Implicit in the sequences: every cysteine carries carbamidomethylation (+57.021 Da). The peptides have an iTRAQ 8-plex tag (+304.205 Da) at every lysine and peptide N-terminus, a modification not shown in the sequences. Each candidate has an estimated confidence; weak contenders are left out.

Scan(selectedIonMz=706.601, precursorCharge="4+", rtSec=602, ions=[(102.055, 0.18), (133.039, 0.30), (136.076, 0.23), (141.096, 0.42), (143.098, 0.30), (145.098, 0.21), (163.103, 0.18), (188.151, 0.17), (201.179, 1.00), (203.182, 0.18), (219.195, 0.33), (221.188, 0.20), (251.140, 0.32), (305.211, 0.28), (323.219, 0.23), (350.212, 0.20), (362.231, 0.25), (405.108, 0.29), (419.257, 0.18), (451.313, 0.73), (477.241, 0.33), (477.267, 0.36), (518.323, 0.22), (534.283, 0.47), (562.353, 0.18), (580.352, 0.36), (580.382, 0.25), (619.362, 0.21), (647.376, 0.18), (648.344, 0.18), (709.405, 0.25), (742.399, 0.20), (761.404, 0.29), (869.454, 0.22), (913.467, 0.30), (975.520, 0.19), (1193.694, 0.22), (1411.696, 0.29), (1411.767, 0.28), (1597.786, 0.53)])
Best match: GDGINKCEDIDECEEK
Posterior probability: 99%
Mods: only the fixed ones
Elemental formula: C95[13C]21H191N30[15N]3O43S2
Explained intensity: 42%
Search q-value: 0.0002
Precursor neutral mass: 2822.375 Da
Stretches of unproven order: C7-D9, I10-D11, E12-C13
Interpreted peaks: y1 at 451.313, y2 at 580.352, y3 at 709.405, b1 at 362.231, b2 at 477.267, b3 at 534.283, b4 at 647.376, b5 at 761.404, b6 at 1193.694, b9 at 1597.786, b11(2+) at 913.467, y2-H2O at 562.353, int(CED) at 405.108, E immonium at 102.055, cleaved tag at 305.211

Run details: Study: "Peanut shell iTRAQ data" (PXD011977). The sample was obtained from Arachis hypogaea. Conditions of this sample: run type: fraction series; material: shell; extract: high-pH reversed-phase peptide fraction; itraq channels: mixed treatment conditions. The proteins underwent trypsin digestion. The instrument used was TripleTOF 5600.